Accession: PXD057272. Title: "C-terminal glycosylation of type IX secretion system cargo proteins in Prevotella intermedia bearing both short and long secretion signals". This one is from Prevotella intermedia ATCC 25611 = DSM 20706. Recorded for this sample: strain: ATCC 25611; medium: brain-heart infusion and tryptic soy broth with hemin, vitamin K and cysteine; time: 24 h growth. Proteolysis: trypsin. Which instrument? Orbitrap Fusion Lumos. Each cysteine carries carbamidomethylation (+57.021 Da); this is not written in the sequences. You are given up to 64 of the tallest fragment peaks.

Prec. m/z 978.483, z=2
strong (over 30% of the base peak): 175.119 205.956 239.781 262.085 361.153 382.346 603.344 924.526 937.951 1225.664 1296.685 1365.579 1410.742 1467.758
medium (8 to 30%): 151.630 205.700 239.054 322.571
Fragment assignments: 175.119 (y(1)) | 262.085 (b(2)) | 361.153 (b(3)) | 603.344 (y(5)) | 924.526 (y(8)) | 1225.664 (y(11)) | 1296.685 (y(12)) | 1410.742 (y(13)) | 1467.758 (y(14))
Best match: M(ox)NVQGNASVDLAHLTVDR (99%)
Mods: oxidation on M1 | Chemical formula: C80H134N26O29S | Theoretical neutral mass: 1954.9531 Da | Cleavages seen: 9 of 17 | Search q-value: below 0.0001 | Neutral mass: 1954.951 Da